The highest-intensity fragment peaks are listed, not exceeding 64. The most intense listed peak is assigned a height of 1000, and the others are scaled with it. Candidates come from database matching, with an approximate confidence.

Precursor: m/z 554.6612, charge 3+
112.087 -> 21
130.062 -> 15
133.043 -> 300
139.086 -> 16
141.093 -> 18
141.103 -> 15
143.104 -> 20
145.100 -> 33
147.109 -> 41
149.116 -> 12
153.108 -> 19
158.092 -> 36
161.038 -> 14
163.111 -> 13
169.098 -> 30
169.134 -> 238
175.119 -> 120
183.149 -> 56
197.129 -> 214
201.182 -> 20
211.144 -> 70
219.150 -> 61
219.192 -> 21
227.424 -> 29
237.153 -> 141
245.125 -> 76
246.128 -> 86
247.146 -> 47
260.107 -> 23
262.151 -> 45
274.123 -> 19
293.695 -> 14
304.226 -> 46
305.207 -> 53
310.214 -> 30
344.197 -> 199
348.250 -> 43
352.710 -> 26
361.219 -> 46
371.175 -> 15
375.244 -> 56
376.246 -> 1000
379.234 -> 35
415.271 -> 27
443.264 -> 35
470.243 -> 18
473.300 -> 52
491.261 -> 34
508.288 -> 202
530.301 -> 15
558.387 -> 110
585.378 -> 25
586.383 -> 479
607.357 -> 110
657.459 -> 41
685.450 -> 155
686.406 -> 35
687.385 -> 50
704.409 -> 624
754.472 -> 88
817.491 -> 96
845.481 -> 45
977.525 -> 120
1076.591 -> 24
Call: [+304.2054]-APLVC[+57.0215]LPVFVSR
Reliability: 0.99
Elemental formula: C70[13C]7H128N19[15N]O18S; Observed mass: 1660.962 Da; Order taken from the database: none
Fragment assignments: 175.119 = y1; 262.151 = y2; 361.219 = y3; 508.288 = y4; 607.357 = y5; 704.409 = y6; 352.710 = y6^2; 817.491 = y7; 977.525 = y8; 1076.591 = y9; 376.246 = b1; 473.300 = b2; 586.383 = b3; 685.450 = b4; 845.481 = b5; 158.092 = y1-17; 245.125 = y2-17; 344.197 = y3-17; 491.261 = y4-17; 687.385 = y6-17; 348.250 = a1; 558.387 = a3; 657.459 = a4; 169.134 = int(PV-28); 183.149 = int(PL-28); 197.129 = int(PV); 211.144 = int(PL); 219.150 = int(VF-28); 246.128 = int(C[+57.0215]L-28); 247.146 = int(VF); 260.107 = int(VC[+57.0215]); 274.123 = int(C[+57.0215]L); 310.214 = int(PLV); 371.175 = int(C[+57.0215]LP); 443.264 = int(PVFV); 470.243 = int(PLVC[+57.0215]); 530.301 = int(PVFVS); 112.087 = immonium R-17; 133.043 = immonium C(cam)

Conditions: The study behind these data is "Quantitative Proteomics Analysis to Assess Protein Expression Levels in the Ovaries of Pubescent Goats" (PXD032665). Source organism: Capra hircus. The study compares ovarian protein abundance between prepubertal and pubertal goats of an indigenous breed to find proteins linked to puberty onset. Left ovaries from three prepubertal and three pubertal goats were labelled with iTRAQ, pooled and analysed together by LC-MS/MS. Sample conditions: strain: Anhui white goat; material: ovary; itraq mix: prepubertal and pubertal ovaries. Protease: trypsin. Measured on Q Exactive HF.